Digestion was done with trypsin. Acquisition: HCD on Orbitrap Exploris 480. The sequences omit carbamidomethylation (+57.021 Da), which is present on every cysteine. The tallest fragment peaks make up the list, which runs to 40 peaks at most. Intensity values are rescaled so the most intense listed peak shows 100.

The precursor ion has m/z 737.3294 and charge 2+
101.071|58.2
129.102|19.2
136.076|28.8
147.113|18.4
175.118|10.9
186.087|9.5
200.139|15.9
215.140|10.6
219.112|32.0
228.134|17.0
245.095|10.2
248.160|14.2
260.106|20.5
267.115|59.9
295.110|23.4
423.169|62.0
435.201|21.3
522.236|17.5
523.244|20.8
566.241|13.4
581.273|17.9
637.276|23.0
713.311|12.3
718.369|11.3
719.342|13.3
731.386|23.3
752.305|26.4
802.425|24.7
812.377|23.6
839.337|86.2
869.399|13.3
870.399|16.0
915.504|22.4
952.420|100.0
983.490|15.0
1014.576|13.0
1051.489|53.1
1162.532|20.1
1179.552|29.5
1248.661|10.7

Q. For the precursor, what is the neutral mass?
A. 1472.644 Da, i.e. (m/z − 1.00728) × 2.

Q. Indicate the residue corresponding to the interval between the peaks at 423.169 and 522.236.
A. Measured gap 99.067 versus residue mass 99.068: a match to valine (V).

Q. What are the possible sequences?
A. YMQVLSDAMCQK (confident)

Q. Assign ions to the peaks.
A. 147.113 is y1, 435.201 is y3, 566.241 is y4, 637.276 is y5, 752.305 is y6, 839.337 is y7, 952.420 is y8, 1051.489 is y9, 1179.552 is y10, 295.110 is b2, 423.169 is b3, 522.236 is b4, 129.102 is y1-H2O, 581.273 is y10-H2O++, 267.115 is a2, 200.139 is internal QV-CO, 228.134 is internal QV, 260.106 is internal MQ, 101.071 is Imm-Q, 136.076 is Imm-Y

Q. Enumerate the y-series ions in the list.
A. y1, y3, y4, y5, y6, y7, y8, y9 and y10.

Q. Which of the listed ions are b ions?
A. b2, b3 and b4.

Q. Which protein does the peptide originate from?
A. Formyltetrahydrofolate deformylase (purU, Q1MMT0, Rhizobium johnstonii), residues 170 to 181; the same sequence is also encoded elsewhere (other genes: 1).

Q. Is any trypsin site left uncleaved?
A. No.